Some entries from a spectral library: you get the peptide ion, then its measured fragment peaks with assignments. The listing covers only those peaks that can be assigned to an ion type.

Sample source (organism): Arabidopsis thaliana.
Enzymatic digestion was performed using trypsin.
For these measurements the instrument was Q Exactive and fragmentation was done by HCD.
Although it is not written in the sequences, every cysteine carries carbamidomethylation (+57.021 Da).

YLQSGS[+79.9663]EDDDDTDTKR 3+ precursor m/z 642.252
175.119	92	y1
198.088	25	int. QS-H2O
216.098	40	int. QS
242.150	56	int. LQ
249.160	999	a2
277.155	345	b2
303.213	29	y2
310.672	55	y5++
368.185	58	y6++
404.261	121	y3
405.213	136	b3
425.700	36	y7++
483.212	52	y8++
492.245	24	b4
519.288	61	y4
540.725	69	y9++
550.203	119	y14+++
587.899	37	y15+++
605.249	56	y10++
620.336	116	y5
639.758	148	y11-H3PO4++
668.268	274	y12-H3PO4++
688.748	41	y11++
711.784	516	y13-H3PO4++
717.260	34	y12++
735.364	119	y6
760.772	377	y13++
775.813	175	y14-H3PO4++
815.796	190	y14-H2O++
816.291	633	y14-NH3++
824.799	91	y14++
832.361	54	y15-H3PO4++
850.388	94	y7
881.345	77	y15++
965.415	95	y8
1080.443	85	y9
1335.538	24	y12-H3PO4
Estimated probability: 99%

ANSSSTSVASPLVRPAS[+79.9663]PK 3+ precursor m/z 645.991
158.092	125	a2
169.061	394	b2-NH3
186.087	999	b2
187.107	83	int. SV
202.082	132	int. NS
244.166	439	y2
255.108	155	b3-H2O
256.093	89	b3-NH3
273.119	325	b3
342.141	153	b4-H2O
343.123	76	b4-NH3
411.165	74	y3
429.171	79	b5-H2O
473.795	185	y9-H3PO4++
514.271	84	y9-NH3++
517.312	162	y10-H3PO4++
522.783	221	y9++
552.830	303	y11-H3PO4++
566.300	273	y10++
579.254	123	y5
601.818	573	y11++
639.985	381	p-H2O+++
640.319	532	p-NH3+++
651.353	345	y12++
694.869	616	y13++
696.405	245	y14-H3PO4++
735.354	97	y6
739.920	246	y15-H3PO4++
745.393	627	y14++
783.435	202	y16-H3PO4++
788.909	714	y15++
826.953	262	y17-H3PO4++
832.424	465	y16++
866.933	91	y17-H2O++
875.941	791	y17++
946.583	350	y9-H3PO4
1033.616	183	y10-H3PO4
1044.561	371	y9
1104.651	178	y11-H3PO4
1131.592	177	y10
1202.628	214	y11
Estimated probability: 99%

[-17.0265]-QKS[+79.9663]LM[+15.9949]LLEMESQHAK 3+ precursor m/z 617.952
200.139	119	y2-H2O
218.150	159	y2
240.134	262	b2
243.134	113	int. LE
261.091	93	int. EM
334.130	128	b5++
355.209	244	y3
415.695	309	y7++
422.240	185	b4-H3PO4
471.211	176	y8-H2O++
480.215	111	y8++
536.754	128	y9++
569.276	152	b5-H3PO4
570.300	510	y5
585.292	602	p-H3PO4+++
596.618	196	p-CH4SO+++
603.254	105	b5-CH4SO
611.947	155	p-H2O+++
667.252	452	b5
682.358	667	b6-H3PO4
699.342	688	y6
752.339	104	a6
780.337	659	b6
830.383	821	y7
893.419	145	b7
924.488	282	b8-H3PO4
941.415	255	y8-H2O
959.425	999	y8
1022.466	254	b8
1072.518	118	y9
Estimated probability: 99%

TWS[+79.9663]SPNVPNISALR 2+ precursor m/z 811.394
159.092	30	W immonium
175.119	86	y1
201.124	24	int. IS
212.103	61	int. PN
260.139	187	a2
288.134	251	b2
288.203	32	y2
311.172	45	int. PNV
357.155	57	b3-H3PO4
359.240	40	y3
444.188	173	b4-H3PO4
446.272	125	y4
455.132	48	b3
540.812	75	y10++
618.836	88	y12-H3PO4++
673.405	27	y6
754.351	200	b7-H3PO4
762.402	486	p-H3PO4++
770.452	999	y7
852.330	67	b7
869.523	75	y8
983.563	67	y9
1080.615	518	y10
1167.651	164	y11
1236.677	122	y12-H3PO4
1334.649	137	y12
Estimated probability: 99%

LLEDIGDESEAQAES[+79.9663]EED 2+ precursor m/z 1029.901
199.181	570	a2
227.176	660	b2
245.077	915	y2-H2O
263.088	334	y2
356.218	217	b3
358.161	327	int. LED
426.091	179	int. ES[+79.9663]E
443.249	125	a4
453.236	126	b4-H2O
461.152	859	y4-H3PO4
471.245	999	b4
556.334	415	a5
559.128	185	y4
584.329	529	b5
590.194	287	y5-H3PO4
641.350	163	b6
661.232	775	y6-H3PO4
688.171	202	y5
756.378	261	b7
759.208	678	y6
789.292	271	y7-H3PO4
860.326	356	y8-H3PO4
867.411	130	b8-H2O
885.422	425	b8
887.267	353	y7
958.304	396	y8
980.912	309	p-H3PO4++
1076.403	192	y10-H3PO4
1083.483	213	b10-H2O
1101.495	360	b10
1154.522	145	b11-H2O
1172.533	418	b11
1174.382	154	y10
1282.581	164	b12-H2O
1300.592	575	b12
1371.630	342	b13
1377.492	335	y13-H3PO4
1475.470	197	y13
1500.672	300	b14
Estimated probability: 99%